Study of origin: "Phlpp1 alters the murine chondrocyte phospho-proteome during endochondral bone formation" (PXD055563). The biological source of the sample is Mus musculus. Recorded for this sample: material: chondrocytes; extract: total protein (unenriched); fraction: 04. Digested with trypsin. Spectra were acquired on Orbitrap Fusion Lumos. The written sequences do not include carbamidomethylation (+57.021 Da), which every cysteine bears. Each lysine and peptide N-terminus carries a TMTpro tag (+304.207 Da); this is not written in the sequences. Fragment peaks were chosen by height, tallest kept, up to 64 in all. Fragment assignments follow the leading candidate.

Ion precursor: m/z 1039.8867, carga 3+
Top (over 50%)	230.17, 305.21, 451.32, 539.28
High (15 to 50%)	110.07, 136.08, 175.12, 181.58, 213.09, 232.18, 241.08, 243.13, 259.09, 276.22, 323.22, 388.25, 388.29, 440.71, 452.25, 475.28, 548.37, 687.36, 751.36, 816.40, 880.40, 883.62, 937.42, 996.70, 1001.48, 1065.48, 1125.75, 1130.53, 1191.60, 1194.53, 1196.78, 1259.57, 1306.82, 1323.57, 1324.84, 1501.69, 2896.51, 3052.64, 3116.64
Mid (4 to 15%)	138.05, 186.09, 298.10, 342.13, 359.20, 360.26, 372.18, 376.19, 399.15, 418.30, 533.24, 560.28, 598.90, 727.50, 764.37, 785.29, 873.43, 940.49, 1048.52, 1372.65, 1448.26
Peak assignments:
451.32  y1 +K
883.62  y2 +K
996.70  y3 +L
1125.75  y4 +E
1196.78  y5 +A
598.90  y5(2+)
1324.84  y6 +Q
452.25  b1 +M(+15.99)
539.28  b2 +S
751.36  b4 +PD
880.40  b5 +E
937.42  b6 +G
1065.48  b7 +Q
1194.53  b8 +E
1323.57  b9 +E
475.28  b2-CH4SO
687.36  b4-CH4SO
816.40  b5-CH4SO
873.43  b6-CH4SO
1001.48  b7-CH4SO
1130.53  b8-CH4SO
1259.57  b9-CH4SO
1372.65  b10-CH4SO
1501.69  b11-CH4SO
342.13  internal PDE
372.18  internal EEL
399.15  internal PDEG
305.21  whole tag
Plausible peptides:
* M(+15.99)SPDEGQEELEEVQAELKK - secure, 99%
Theoretical neutral mass: 3116.6369 Da
Mass error: +0.4 ppm
Matched intensity: 53%
Bond coverage: 14 of 18
Protein match: Putative divalent cation/proton antiporter TMEM165 (Tmem165, P52875)
Position in protein: 181-199
Precursor neutral mass: 3116.638 Da
Residues the ladder does not order: P3-D4, L10-V13